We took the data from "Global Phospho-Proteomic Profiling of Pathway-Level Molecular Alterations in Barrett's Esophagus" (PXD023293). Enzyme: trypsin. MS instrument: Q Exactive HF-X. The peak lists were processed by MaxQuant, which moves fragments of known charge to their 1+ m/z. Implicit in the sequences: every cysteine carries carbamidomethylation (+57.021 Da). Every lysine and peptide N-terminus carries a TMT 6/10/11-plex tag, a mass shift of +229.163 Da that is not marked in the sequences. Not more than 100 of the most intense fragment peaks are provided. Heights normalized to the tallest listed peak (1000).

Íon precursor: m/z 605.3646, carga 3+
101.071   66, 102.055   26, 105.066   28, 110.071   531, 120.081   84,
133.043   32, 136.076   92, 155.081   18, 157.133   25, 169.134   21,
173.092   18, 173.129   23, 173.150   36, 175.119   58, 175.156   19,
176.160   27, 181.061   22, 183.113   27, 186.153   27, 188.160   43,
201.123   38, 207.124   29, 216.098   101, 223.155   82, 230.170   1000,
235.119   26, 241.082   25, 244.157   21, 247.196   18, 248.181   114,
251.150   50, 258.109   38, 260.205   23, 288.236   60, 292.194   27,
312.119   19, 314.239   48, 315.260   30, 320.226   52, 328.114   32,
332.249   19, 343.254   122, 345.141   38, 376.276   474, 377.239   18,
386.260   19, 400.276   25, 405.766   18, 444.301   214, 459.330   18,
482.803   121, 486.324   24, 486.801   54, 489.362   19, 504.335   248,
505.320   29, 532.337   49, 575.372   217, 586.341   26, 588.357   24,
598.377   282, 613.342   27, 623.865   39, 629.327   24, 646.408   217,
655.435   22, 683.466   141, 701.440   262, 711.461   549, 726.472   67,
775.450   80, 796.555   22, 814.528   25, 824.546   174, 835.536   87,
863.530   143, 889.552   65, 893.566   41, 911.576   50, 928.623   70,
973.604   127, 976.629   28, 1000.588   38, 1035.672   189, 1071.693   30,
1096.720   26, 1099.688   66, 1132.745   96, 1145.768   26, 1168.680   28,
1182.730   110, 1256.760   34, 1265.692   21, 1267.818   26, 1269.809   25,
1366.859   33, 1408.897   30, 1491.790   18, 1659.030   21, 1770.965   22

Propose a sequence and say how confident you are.
LTPGLLSQEAAQK - 0.99

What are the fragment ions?
101.071 (imm. Q), 102.055 (imm. E), 230.170 (intact tag), 244.157 (y2-17^2), 315.260 (a1), 343.254 (b1), 345.141 (internal-SQE), 376.276 (y1), 444.301 (b2), 486.324 (y2-18), 504.335 (y2), 575.372 (y3), 598.377 (b4), 646.408 (y4), 683.466 (a5), 711.461 (b5), 775.450 (y5), 796.555 (a6), 824.546 (b6), 893.566 (b7-18), 911.576 (b7), 1168.680 (b9)

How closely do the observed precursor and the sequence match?
The m/z should be 605.3644 in theory, so the error is +0.3 ppm.

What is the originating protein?
Calpain-14 (CAPN14, A8MX76), residues 335 to 347.

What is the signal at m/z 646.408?
m/z 646.408, ion y4, the last 4 residues (AAQK), charge 1+.